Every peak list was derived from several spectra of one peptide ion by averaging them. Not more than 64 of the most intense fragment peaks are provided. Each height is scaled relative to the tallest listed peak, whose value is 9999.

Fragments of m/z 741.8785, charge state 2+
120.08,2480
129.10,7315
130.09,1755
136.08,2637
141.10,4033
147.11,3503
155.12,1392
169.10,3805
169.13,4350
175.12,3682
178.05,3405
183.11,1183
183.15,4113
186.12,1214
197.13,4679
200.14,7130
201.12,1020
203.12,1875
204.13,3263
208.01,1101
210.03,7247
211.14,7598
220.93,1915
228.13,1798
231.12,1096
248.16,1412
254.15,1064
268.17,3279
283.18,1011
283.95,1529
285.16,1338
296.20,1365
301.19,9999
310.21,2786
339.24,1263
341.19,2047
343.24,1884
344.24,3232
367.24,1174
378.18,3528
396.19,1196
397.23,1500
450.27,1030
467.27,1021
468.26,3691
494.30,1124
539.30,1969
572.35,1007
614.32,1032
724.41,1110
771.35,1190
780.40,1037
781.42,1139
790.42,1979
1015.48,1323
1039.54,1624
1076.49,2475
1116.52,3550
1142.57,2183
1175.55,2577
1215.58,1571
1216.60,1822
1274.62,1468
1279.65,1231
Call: APVVTIMGHVDHGK, carrying a sodium ion in place of a proton (+21.982 Da) at an undetermined site
Match probability: 99%
Other contenders: n/a
From protein: Translation initiation factor IF-2 (infB, P0A705)
Peak labels: 147.11 (y1), 204.13 (y2), 341.19 (y3), 771.35 (y7), 1015.48 (y9), 1116.52 (y10), 1215.58 (y11), 169.10 (b2), 268.17 (b3), 367.24 (b4), 1142.57 (b11), 1279.65 (b12), 129.10 (y1-H2O), 130.09 (y1-NH3), 186.12 (y2-H2O), 450.27 (b5-H2O), 141.10 (a2), 339.24 (a4), 296.20 (PVV internal), 1216.60 (y11+i)

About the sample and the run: Material from Escherichia coli was analysed. Fragmentation method: HCD.